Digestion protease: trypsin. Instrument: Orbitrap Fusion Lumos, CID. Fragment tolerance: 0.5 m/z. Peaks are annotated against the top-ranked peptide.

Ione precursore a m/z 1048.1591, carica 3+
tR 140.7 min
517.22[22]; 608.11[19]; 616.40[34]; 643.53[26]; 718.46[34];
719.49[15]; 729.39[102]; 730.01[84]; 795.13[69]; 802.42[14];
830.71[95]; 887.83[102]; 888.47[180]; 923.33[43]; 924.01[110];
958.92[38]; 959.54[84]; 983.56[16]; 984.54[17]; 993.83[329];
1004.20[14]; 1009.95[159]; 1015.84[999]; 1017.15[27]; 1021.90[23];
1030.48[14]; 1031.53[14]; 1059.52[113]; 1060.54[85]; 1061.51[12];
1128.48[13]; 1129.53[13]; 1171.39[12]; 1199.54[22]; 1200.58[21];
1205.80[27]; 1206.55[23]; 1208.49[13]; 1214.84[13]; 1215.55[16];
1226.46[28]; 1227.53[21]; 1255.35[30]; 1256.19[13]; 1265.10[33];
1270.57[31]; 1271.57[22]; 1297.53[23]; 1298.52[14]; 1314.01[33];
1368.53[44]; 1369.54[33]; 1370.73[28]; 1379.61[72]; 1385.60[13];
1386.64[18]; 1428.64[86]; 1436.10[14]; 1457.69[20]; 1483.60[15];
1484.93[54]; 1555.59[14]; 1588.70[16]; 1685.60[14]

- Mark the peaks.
  517.22 is y4+; 616.40 is y5+; 1059.52 is y9+; 1226.46 is y10+; 1297.53 is y11+; 1368.53 is y12+; 1483.60 is y13+; 718.46 is b2+; 643.53 is b8++; 1457.69 is b10+; 830.71 is b12++; 887.83 is b13++; 923.33 is b14++; 958.92 is b15++; 1484.93 is b24++; 1199.54 is y11-H3PO4+; 1270.57 is y12-H3PO4+; 1385.60 is y13-H3PO4+; 993.83 is b16-H3PO4++; 1265.10 is b21-H3PO4++; 1379.61 is b23-H3PO4++; 1015.84 is precursor-H3PO4+++; 719.49 is b2+ isotope; 1060.54 is y9+ isotope; 1200.58 is y11-H3PO4+ isotope; 1227.53 is y10+ isotope; 1271.57 is y12-H3PO4+ isotope; 1298.52 is y11+ isotope; 1369.54 is y12+ isotope

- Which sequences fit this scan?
  #1 [+229.1629]-MK[+229.1629]PPAAC[+57.0215]AGDMADAAS[+79.9663]PC[+57.0215]SVVNDLR	98%

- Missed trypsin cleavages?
  Missed cleavages: none.

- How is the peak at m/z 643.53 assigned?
  The ion b8++ accounts for m/z 643.53: the first 8 residues (MKPPAACA), charge 2+.

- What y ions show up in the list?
  y4, y5, y9, y10, y11, y12 and y13.

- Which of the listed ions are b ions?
  b2, b8, b10, b12, b13, b14, b15 and b24.